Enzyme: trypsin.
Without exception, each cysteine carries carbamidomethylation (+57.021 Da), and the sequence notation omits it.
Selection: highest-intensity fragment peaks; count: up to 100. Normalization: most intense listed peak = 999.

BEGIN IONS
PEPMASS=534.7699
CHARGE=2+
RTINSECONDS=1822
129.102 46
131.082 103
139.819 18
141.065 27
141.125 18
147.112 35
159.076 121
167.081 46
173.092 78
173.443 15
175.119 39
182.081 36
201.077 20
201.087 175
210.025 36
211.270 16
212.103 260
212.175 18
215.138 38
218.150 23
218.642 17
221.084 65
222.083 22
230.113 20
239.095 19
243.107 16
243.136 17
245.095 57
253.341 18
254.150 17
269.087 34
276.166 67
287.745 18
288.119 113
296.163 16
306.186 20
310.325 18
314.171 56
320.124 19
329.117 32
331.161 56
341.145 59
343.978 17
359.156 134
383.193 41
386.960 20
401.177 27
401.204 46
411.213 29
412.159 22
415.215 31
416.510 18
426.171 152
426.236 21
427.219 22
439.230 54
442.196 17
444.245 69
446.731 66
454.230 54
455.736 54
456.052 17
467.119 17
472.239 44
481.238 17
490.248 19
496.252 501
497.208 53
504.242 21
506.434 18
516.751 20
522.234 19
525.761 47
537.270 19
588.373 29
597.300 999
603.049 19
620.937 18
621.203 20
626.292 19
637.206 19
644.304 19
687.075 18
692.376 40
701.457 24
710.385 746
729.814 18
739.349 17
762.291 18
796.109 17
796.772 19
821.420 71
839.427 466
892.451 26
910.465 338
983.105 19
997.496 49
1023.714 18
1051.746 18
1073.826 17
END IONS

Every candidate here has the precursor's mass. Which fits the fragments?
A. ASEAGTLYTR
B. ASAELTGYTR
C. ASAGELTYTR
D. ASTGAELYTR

Selected: B, ASAELTGYTR. Compare the matched b and y ions: 10 for A, 14 for B, 9 for C and 7 for D.

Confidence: very high
Explained peaks: 597.300 y5; 710.385 y6; 496.252 y4; 839.427 y7; 910.465 y8; 212.103 b3-H2O; 201.087 internal AE; 359.156 b4; 159.076 b2; 288.119 internal SAE; 131.082 a2; 173.092 internal AE-CO; 821.420 y7-H2O; 444.245 a5; 276.166 y2; 446.731 y8-H2O++; 341.145 b4-H2O; 314.171 internal AEL; 331.161 a4; 454.230 b5-H2O; 455.736 y8++; 439.230 y3; 997.496 y9; 525.761 precursor-H2O++; 401.204 internal SAEL; 472.239 b5; 692.376 y6-H2O; 175.119 y1; 215.138 internal LT; 411.213 y7-H2O++; 141.065 b2-H2O; 892.451 y8-H2O; 230.113 b3; 490.248 y9-H2O++; 243.136 internal EL; 296.163 internal AEL-H2O